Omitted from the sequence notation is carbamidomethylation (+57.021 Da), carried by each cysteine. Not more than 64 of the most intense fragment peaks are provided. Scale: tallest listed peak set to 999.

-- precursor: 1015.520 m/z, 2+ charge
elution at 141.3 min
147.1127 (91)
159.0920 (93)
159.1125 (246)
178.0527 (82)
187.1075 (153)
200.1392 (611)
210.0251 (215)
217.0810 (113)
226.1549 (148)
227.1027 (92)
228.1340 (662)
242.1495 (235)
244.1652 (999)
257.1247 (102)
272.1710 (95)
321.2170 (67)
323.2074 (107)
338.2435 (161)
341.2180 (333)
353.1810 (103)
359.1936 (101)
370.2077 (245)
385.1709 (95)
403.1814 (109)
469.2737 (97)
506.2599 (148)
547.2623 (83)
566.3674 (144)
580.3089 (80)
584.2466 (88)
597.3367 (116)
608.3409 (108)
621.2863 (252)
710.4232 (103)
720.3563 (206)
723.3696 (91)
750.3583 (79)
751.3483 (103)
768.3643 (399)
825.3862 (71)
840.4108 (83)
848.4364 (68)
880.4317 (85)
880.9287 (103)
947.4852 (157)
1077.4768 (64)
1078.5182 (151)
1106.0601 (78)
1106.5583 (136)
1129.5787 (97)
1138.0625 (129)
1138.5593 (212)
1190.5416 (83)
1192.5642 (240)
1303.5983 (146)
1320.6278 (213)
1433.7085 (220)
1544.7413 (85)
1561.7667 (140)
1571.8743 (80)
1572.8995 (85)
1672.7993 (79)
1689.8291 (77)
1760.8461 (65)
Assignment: NILQQLQNMNIVDFDPK (prob. 99%)
PTMs: none
Elemental formula: C89H144N24O28S
Calculated mass: 2029.0303 Da
Precursor neutral mass: 2029.025 Da
Fragment ions:
147.1127 (91) [y1]
159.0920 (93) [n/a]
159.1125 (246) [n/a]
178.0527 (82) [n/a]
187.1075 (153) [n/a]
200.1392 (611) [a2]
210.0251 (215) [n/a]
217.0810 (113) [n/a]
226.1549 (148) [y2-H2O]
227.1027 (92) [n/a]
228.1340 (662) [b2]
242.1495 (235) [int. LQ]
244.1652 (999) [y2]
257.1247 (102) [int. QQ]
272.1710 (95) [n/a]
321.2170 (67) [n/a]
323.2074 (107) [b3-H2O]
338.2435 (161) [n/a]
341.2180 (333) [b3]
353.1810 (103) [n/a]
359.1936 (101) [y3]
370.2077 (245) [int. LQQ]
385.1709 (95) [n/a]
403.1814 (109) [n/a]
469.2737 (97) [b4]
506.2599 (148) [y4]
547.2623 (83) [n/a]
566.3674 (144) [n/a]
580.3089 (80) [b5-NH3]
584.2466 (88) [n/a]
597.3367 (116) [b5]
608.3409 (108) [n/a]
621.2863 (252) [y5]
710.4232 (103) [b6]
720.3563 (206) [y6]
723.3696 (91) [n/a]
750.3583 (79) [n/a]
751.3483 (103) [n/a]
768.3643 (399) [n/a]
825.3862 (71) [n/a]
840.4108 (83) [n/a]
848.4364 (68) [n/a]
880.4317 (85) [n/a]
880.9287 (103) [n/a]
947.4852 (157) [y8]
1077.4768 (64) [n/a]
1078.5182 (151) [y9]
1106.0601 (78) [n/a]
1106.5583 (136) [n/a]
1129.5787 (97) [n/a]
1138.0625 (129) [n/a]
1138.5593 (212) [n/a]
1190.5416 (83) [n/a]
1192.5642 (240) [y10]
1303.5983 (146) [y11-NH3]
1320.6278 (213) [y11]
1433.7085 (220) [y12]
1544.7413 (85) [y13-NH3]
1561.7667 (140) [y13]
1571.8743 (80) [n/a]
1572.8995 (85) [n/a]
1672.7993 (79) [y14-NH3]
1689.8291 (77) [y14]
1760.8461 (65) [n/a]

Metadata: In terms of species, the sample is from Nicotiana benthamiana. Transient expression in N. benthamiana leaves; anti-HA and/or anti-FLAG immunoprecipitation; eluted proteins trypsin digested; nanoLC-ESI-MS/MS on Q Exactive Plus. Digestion: trypsin.